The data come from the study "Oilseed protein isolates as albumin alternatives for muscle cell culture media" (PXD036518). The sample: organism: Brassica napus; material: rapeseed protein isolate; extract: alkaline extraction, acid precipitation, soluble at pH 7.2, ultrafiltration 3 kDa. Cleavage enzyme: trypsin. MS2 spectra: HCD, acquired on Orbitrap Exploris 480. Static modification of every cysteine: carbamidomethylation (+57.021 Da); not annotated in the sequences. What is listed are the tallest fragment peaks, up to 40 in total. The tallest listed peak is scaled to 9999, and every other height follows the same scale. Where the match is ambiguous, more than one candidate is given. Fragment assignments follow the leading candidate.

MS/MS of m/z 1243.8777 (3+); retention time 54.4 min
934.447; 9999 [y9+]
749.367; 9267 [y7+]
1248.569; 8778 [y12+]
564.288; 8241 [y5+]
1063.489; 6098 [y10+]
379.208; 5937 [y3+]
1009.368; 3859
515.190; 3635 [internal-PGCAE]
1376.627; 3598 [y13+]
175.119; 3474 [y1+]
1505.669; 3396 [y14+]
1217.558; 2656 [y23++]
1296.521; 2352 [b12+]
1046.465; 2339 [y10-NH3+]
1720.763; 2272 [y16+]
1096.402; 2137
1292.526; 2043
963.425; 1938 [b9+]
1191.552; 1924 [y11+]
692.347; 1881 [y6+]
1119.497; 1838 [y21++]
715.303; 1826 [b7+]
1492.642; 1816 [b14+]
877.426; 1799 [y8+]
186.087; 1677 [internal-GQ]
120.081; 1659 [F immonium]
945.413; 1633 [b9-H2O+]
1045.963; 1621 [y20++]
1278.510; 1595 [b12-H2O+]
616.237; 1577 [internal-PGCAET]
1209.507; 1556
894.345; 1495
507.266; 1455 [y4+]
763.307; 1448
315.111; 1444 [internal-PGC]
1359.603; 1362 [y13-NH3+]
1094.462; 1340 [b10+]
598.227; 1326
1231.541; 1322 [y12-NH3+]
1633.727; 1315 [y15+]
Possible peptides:
1. VTPGCAETFMDSPVFGQGQSQEQGQEGQGQGQGFR (confidence 99%)
Mods: only the fixed ones
Formula: C155H233N47O57S2
Calculated mass: 3728.6220 Da
Precursor error: -2.9 ppm
Bond coverage: 21 of 34
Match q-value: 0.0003
Measured neutral mass: 3728.611 Da
Order not shown by the fragments: V1-E7, T8-F9, D11-S12, P13-V14, G16-Q19, G33-F34